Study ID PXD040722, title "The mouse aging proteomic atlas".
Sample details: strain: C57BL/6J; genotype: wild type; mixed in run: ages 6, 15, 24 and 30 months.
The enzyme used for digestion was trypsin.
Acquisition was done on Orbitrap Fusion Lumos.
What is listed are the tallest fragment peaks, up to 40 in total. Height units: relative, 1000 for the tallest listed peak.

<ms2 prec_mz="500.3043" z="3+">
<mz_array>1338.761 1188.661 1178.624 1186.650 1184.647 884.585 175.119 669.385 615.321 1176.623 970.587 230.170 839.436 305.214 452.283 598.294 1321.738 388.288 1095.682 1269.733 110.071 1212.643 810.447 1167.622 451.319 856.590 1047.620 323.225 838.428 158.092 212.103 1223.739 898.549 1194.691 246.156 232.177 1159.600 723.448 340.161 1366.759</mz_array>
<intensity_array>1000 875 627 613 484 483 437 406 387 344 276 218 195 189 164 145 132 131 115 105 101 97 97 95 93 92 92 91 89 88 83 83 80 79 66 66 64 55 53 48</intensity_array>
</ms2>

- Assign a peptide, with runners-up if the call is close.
  (+304.21)-FK(+304.21)PNQTR (99%)

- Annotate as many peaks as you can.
  175.12 (y1), 615.32 (y5), 1047.62 (y6), 452.28 (b1), 884.59 (b2), 1095.68 (b4), 1223.74 (b5), 158.09 (y1-17), 598.29 (y5-17), 856.59 (a2), 340.16 (internal PNQ), 305.21 (intact tag)

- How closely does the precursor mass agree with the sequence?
  The deviation from the calculated m/z of 500.3044 is -0.1 ppm.

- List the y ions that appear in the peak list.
  y1, y5 and y6.

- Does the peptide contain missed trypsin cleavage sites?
  Count: 0.

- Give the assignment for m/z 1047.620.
  The signal at m/z 1047.620 is annotated y6: the last 6 residues (KPNQTR), charge 1+.